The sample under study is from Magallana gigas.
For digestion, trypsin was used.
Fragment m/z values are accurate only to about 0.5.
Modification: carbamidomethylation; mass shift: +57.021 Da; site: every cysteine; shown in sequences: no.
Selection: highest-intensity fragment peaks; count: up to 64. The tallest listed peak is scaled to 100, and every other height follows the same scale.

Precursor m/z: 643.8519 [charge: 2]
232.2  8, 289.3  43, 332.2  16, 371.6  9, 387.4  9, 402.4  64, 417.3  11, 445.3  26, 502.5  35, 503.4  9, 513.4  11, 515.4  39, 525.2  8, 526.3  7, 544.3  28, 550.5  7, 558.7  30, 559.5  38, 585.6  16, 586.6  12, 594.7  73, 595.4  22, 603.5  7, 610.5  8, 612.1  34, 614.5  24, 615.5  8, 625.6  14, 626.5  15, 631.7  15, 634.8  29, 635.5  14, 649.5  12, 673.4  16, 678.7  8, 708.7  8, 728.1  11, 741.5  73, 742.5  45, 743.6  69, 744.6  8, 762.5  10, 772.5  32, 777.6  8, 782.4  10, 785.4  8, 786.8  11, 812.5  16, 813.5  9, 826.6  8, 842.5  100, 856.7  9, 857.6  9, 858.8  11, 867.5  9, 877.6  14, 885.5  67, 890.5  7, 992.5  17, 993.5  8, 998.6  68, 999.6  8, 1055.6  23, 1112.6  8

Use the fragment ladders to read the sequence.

The precursor, m/z 643.8519 with charge state 2+, has neutral mass 1285.689 Da.

Here is the y series, read from the C-terminus and starting from water plus a proton (19.018):
y2 232.2: +213.2 = maybe G + R, or N + V; order not shown
y3 289.3: +57.1 = G
y4 402.4: +113.1 = L/I
y5 515.4: +113.0 = L/I
y6 614.5: +99.1 = V
y7 743.6: +129.1 = E
y8 842.5: +98.9 = V
How far from the last y ion to MH+? 444.2 = a gap (residues unknown)

The b series is read from the N-terminus and starts from a proton (1.007):
b(n) 332.2: +331.2 = a gap (residues unknown)
b(n) 445.3: +113.1 = L/I
b(n) 544.3: +99.0 = V
b(n) 673.4: +129.1 = E
b(n) 772.5: +99.1 = V
b(n) 885.5: +113.0 = L/I
b(n) 998.6: +113.1 = L/I
b(n) 1055.6: +57.0 = G
b(n) 1112.6: +57.0 = G
Going from the last b ion to the whole peptide (MH+ minus water): 156.1 = R

From these steps alone: {331.2}LVEVLLGGR. Any L could be I.

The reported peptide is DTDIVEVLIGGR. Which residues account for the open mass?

DTD accounts for the 331.2 gap (calc. 331.102).
Calculated mass 1285.688 Da; observed 1285.689 Da.

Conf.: very high, 99%
Peak assignments: 842.5: y(8), 743.6: y(7), 998.6: b(9), 885.5: b(8), 402.4: y(4), 289.3: y(3), 515.4: y(5), 772.5: b(7), 544.3: b(5), 445.3: b(4), 614.5: y(6), 1055.6: b(10), 673.4: b(6), 332.2: b(3), 417.3: a(4), 867.5: b(8)-H2O, 999.6: b(9) M+1, 744.6: y(7) M+1, 232.2: y(2), 615.5: y(6) M+1, 1112.6: b(11)